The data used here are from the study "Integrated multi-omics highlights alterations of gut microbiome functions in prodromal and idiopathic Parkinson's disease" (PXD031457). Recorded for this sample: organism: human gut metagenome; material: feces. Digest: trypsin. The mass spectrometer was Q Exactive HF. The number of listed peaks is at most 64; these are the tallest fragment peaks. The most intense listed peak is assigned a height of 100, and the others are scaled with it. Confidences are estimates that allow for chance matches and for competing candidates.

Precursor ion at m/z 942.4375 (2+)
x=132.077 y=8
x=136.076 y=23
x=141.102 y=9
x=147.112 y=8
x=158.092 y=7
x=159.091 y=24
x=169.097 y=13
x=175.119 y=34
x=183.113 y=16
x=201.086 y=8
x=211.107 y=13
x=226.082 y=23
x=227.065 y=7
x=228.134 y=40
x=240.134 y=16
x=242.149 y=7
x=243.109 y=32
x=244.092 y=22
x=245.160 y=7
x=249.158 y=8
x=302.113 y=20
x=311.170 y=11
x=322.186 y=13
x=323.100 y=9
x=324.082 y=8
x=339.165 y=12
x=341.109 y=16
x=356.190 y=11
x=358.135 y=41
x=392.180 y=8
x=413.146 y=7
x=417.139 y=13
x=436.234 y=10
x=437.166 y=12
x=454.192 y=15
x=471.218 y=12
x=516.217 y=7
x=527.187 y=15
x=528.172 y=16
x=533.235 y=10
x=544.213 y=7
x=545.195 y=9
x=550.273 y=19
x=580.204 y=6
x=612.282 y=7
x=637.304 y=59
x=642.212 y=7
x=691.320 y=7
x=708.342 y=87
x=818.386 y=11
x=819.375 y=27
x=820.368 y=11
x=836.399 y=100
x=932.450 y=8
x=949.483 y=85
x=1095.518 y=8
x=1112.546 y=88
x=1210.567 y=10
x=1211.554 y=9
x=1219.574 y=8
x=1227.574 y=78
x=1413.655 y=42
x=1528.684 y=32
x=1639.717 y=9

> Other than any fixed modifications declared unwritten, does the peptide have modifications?
No reportable modification.

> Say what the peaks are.
136.076 → imm. Y
158.092 → y1-NH3
159.091 → imm. W
175.119 → y1
211.107 → b2-NH3
228.134 → b2
242.149 → LQ internal
243.109 → NQ internal
244.092 → QD internal
302.113 → DW internal
322.186 → y2
339.165 → b3-NH3
356.190 → b3
358.135 → NQD internal
392.180 → DYL internal
417.139 → DWD internal
436.234 → y3
454.192 → b4-NH3
471.218 → b4
544.213 → NQDW internal
545.195 → QDWD internal
550.273 → y4
580.204 → DWDY internal
637.304 → y5
691.320 → y6-NH3
708.342 → y6
818.386 → y7-H2O
819.375 → y7-NH3
836.399 → y7
932.450 → y8-NH3
949.483 → y8
1095.518 → y9-NH3
1112.546 → y9
1227.574 → y10
1413.655 → y11
1528.684 → y12
1639.717 → y13-NH3

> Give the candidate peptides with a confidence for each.
INQDWDYLQASNNFR (confidence 99%)

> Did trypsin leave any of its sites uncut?
Missed sites: 0.

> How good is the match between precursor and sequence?
The theoretical value, m/z 942.4372, yields a relative error of +0.3 ppm.

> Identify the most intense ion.
The peak at m/z 836.399 is the ion y7, which here means the last 7 residues (QASNNFR), charge 1+.

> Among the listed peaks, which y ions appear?
y1, y2, y3, y4, y5, y6, y7, y8, y9, y10, y11 and y12.